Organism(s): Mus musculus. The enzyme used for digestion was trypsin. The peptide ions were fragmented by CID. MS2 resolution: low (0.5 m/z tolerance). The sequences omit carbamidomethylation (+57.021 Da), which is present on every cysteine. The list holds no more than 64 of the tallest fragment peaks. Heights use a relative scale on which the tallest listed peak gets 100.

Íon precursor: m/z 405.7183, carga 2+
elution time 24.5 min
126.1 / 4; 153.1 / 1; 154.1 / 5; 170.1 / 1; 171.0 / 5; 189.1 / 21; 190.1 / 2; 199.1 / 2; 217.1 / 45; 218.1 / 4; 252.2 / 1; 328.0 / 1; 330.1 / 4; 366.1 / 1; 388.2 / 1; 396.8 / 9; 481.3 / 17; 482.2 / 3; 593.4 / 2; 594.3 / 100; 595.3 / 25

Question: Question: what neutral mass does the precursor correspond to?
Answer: Taking the proton mass 1.00728 off the m/z and then multiplying by 2 gives 809.422 Da.

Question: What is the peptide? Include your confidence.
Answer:
- SEIDNVK(+6.02), confident, 99%

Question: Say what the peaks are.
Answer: 153.1 = y(1), 252.2 = y(2), 481.3 = y(4), 594.3 = y(5), 217.1 = b(2), 330.1 = b(3), 199.1 = b(2)-H2O, 189.1 = a(2), 396.8 = p-H2O²⁺, 482.2 = y(4) isotope, 595.3 = y(5) isotope

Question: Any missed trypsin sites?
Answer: Count: 0.

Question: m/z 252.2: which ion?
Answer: It is y(2) at m/z 252.2: the last 2 residues (VK), charge 1+.